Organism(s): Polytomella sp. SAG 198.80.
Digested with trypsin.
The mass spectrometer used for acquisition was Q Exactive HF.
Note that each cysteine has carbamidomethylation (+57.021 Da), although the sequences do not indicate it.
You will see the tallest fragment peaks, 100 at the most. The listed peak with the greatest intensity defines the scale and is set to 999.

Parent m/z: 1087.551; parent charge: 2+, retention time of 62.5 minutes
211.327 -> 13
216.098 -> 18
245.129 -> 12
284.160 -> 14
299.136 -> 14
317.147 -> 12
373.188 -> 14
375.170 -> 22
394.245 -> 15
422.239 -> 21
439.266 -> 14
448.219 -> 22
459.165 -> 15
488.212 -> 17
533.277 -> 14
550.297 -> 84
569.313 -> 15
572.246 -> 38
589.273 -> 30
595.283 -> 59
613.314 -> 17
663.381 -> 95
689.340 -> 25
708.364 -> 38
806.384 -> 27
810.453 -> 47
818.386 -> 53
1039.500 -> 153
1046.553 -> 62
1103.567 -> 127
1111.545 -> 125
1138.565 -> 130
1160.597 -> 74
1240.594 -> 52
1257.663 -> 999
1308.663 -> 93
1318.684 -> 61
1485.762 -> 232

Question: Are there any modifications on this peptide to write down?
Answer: No modification to report.

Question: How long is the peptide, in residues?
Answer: A total of 19 residues.

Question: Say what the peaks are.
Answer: {"b2": 216.098, "b3-H2O": 299.136, "b3": 317.147, "internal CLV": 373.188, "internal TCL": 375.170, "internal PGGPL": 422.239, "y3": 448.219, "b4-H2O": 459.165, "internal CLVD": 488.212, "internal PGGPLQ": 550.297, "b5-H2O": 572.246, "y4": 595.283, "b6": 689.340, "y5": 708.364, "y8": 1046.553, "y9": 1103.567, "y10": 1160.597, "y11": 1257.663, "y13": 1485.762}

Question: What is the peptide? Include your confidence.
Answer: SQTCLVDLPGGPLQIFWDK
Match confidence: 0.99

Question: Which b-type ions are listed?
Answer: b2, b3 and b6.